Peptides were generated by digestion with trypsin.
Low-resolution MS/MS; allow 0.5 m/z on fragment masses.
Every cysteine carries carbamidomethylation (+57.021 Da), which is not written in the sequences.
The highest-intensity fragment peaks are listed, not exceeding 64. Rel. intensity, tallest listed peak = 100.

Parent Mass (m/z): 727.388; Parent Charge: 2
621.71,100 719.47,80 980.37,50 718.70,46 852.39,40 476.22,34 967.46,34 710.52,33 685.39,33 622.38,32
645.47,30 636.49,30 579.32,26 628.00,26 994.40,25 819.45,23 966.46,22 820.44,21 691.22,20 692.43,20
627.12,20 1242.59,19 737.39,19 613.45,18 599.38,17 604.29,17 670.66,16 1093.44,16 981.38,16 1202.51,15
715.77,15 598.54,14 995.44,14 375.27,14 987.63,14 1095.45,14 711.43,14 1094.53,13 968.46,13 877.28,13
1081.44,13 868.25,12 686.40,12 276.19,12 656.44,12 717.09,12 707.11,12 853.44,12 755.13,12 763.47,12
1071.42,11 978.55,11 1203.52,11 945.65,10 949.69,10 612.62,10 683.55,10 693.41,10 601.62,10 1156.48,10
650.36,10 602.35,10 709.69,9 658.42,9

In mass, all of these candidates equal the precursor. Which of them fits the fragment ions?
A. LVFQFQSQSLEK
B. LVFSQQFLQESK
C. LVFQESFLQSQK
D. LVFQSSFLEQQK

The peptide is LVFQFQSQSLEK (A). In terms of matched b and y ions, the counts are 11 for A, 4 for B, 5 for C and 5 for D.

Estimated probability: 99%
Peaks accounted for: 276.19 [y2], 476.22 [y4], 604.29 [y5], 691.22 [y6], 819.45 [y7], 966.46 [y8], 621.71 [y10(2+)], 763.47 [b6], 978.55 [b8], 718.70 [prec-H2O(2+)]